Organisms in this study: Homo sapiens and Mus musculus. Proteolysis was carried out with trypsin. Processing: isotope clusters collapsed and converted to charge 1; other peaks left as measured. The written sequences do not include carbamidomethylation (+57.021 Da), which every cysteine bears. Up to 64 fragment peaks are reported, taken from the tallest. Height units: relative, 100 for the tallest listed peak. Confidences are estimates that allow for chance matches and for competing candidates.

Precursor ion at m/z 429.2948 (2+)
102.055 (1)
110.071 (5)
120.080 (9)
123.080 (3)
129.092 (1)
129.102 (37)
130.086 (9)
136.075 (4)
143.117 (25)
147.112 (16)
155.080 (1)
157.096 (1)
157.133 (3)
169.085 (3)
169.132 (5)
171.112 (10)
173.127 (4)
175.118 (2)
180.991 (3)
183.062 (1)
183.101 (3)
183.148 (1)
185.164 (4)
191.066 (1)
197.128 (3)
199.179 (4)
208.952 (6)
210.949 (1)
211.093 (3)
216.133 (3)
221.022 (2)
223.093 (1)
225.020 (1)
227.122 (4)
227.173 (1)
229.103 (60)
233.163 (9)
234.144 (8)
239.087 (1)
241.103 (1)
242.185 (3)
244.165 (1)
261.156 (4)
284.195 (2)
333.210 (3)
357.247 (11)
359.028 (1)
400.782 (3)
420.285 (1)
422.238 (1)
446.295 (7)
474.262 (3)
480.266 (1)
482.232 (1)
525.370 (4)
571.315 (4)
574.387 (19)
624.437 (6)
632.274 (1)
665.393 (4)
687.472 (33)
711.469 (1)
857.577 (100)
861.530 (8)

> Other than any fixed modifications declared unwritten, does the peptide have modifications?
No, none.

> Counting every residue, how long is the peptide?
The peptide has 8 residues.

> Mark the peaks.
y1 +K 147.112 | y2 +S 234.144 | y3 +V 333.210 | y4 +L 446.295 | y5 +K 574.387 | y6 +I 687.472 | y7²⁺ +L 400.782 | b2 +GL 171.112 | b3 +I 284.195 | b5 +KL 525.370 | b6 +V 624.437 | b7 +S 711.469 | y1-H2O 129.102 | y1-NH3 130.086 | y2-H2O 216.133 | a2 143.117 | parent-H2O²⁺ 420.285 | parent 857.577

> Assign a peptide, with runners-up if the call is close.
GLIKLVSK
Confidence in the match: confident, 99%

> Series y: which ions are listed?
y1, y2, y3, y4, y5, y6 and y7.

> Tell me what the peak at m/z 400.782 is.
The peak at m/z 400.782 is the ion y7²⁺, which here means the last 7 residues (LIKLVSK), charge 2+.

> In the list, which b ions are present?
b2, b3, b5, b6 and b7.

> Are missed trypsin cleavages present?
1 missed, following K4.